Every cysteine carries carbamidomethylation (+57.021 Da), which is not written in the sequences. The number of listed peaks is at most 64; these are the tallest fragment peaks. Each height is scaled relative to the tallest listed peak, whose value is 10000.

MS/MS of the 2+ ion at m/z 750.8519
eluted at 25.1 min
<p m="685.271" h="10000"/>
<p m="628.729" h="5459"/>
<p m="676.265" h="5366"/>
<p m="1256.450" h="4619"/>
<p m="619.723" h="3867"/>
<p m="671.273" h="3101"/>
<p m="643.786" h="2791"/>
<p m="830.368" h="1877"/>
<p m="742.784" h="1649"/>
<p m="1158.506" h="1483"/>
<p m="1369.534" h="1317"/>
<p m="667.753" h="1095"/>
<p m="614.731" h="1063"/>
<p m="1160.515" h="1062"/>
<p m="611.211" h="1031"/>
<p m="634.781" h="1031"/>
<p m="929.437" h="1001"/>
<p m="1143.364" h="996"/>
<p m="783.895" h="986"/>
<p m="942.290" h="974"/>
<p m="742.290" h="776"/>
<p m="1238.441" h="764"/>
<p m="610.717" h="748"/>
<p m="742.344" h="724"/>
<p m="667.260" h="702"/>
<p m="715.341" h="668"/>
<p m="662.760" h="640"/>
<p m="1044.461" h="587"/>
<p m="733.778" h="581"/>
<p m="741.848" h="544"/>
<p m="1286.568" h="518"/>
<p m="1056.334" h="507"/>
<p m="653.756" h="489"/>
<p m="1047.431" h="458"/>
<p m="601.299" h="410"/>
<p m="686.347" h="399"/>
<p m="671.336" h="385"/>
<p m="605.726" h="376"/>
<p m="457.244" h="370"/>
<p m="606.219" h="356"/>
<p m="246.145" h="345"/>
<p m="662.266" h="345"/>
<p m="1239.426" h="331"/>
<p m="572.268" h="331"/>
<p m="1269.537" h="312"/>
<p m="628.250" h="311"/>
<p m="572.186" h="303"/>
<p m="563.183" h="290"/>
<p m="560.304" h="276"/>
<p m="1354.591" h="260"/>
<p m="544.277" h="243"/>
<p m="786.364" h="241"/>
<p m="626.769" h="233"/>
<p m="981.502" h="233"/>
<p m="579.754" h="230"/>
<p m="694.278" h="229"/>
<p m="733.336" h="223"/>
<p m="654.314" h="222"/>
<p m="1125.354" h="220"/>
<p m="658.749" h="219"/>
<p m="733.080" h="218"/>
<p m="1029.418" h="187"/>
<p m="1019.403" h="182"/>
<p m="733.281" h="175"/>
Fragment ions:
  544.28 y4
  601.30 y5
  715.34 y6
  830.37 y7
  929.44 y8
  1158.51 y10
  579.75 y10(2+)
  1286.57 y11
  643.79 y11(2+)
  457.24 b4
  572.27 b5
  671.34 b6
  786.36 b7
  1044.46 b10
  1354.59 b12
  1269.54 y11-17
  634.78 y11-18(2+)
  654.31 b6-17
  741.85 p-18(2+)
  742.34 p-17(2+)
Interpretation: TLQNDVDNGSFYK
Probability correct: 99%
Elemental formula: C65H97N17O24
Theoretical neutral mass: 1499.6892 Da
Intensity explained: 21%
Stretches of unproven order: T1-L2, F11-Y12

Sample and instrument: The biological source of the sample is Staphylococcus aureus. Live cells labelled with biotinylated probes (2 µM) or DMSO, lysed in RIPA, streptavidin enrichment, on-bead trypsin digestion, C18 cleanup; nanoLC C18 60 min gradient, Orbitrap Exploris 480 DDA Top20; Proteome Discoverer 2.5. Conditions of this sample: strain: USA300 JE2; material: cells; medium: tryptic soy agar with 100 mM MgCl2; time: 24 h growth; extract: streptavidin enrichment of probe-labelled proteins. Peptides were produced with trypsin as the protease. Tandem mass spectra were obtained by CID.